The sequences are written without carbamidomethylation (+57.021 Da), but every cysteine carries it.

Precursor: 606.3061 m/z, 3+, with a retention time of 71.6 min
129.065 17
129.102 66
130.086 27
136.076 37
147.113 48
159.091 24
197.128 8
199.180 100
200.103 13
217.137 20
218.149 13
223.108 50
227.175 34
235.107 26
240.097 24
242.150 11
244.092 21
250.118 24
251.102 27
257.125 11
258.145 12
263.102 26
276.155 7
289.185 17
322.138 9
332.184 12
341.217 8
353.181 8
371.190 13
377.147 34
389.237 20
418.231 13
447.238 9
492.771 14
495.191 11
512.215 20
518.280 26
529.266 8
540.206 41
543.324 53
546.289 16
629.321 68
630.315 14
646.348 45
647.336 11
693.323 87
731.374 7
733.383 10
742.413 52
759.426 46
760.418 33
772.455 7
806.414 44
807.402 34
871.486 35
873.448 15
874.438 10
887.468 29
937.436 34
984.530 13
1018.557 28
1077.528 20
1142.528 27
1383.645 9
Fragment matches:
ion	m/z
y1-H2O	129.102
y1-NH3	130.086
immonium Y	136.076
y1	147.113
a2	199.180
y2	218.149
b2	227.175
internal AQG	257.125
y3	289.185
internal SYA	322.138
y4	418.231
y5-NH3	529.266
y5	546.289
y6-CH4SO	629.321
y6	693.323
b7	733.383
y7-CH4SO	742.413
y7	806.414
y8-CH4SO	873.448
y8	937.436
ID: IISYAQGFMLM(ox)QEAAK [0.99]
Chemical formula: C81H129N19O24S2; Monoisotopic mass: 1815.8899 Da; Mass error: +3.6 ppm; Matched intensity: 43%; Backbone bonds with an ion: 10 of 15; Source protein: 6-phosphogluconate dehydrogenase, decarboxylating (SMACR_02832, A0A8S9A005); Protein positions: 334-349; Precursor neutral mass: 1815.896 Da; Residues the ladder does not order: S3-G7
Probable co-eluting peptide: FDNYFDQQLQELEK (3+, m/z 606.29): b2 263.102, y2 276.155, b3 377.147, y3 389.237, y4 518.280, b4 540.206, y6 759.426

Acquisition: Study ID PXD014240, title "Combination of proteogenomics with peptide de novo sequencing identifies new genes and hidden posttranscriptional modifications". Sample organism: Sordaria macrospora. Sample conditions: strain: R19027 (wild type); genotype: wild type; genome: PRJNA391581; material: mycelium; time: 7 days; medium: BMM liquid medium; method: trypsin digestion, pH 8. Digest: trypsin.